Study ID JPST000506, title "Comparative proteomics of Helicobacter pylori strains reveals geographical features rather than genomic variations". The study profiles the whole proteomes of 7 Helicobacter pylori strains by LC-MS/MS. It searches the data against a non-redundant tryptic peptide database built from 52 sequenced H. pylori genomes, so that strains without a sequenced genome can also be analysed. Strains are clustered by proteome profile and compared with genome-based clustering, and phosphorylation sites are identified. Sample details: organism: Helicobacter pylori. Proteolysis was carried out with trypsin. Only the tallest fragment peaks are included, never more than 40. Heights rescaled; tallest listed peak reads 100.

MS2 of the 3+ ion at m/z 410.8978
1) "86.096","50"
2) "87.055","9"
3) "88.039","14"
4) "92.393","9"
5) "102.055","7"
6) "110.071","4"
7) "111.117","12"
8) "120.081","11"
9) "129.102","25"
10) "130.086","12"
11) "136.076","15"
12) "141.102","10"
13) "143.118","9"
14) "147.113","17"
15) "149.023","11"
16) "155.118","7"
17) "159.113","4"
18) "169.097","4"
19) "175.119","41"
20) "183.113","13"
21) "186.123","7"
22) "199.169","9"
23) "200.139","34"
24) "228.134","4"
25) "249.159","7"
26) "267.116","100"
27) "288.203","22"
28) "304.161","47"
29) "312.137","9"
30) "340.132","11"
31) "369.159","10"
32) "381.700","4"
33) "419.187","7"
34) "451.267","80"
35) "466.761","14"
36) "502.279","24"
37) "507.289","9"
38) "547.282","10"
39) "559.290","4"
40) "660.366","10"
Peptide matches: {"NLASK[+57.0215]IKDER": "75%", "something unlisted": "25%"}
Measured neutral mass: 1229.672 Da
Identified fragments: 175.119 [y1] | 304.161 [y2] | 419.187 [y3] | 547.282 [y4] | 660.366 [y5] | 466.761 [y7++] | 502.279 [y8++] | 228.134 [b2] | 87.055 [a1] | 200.139 [a2] | 86.096 [imm(L/I)] | 88.039 [imm(D)] | 102.055 [imm(E)]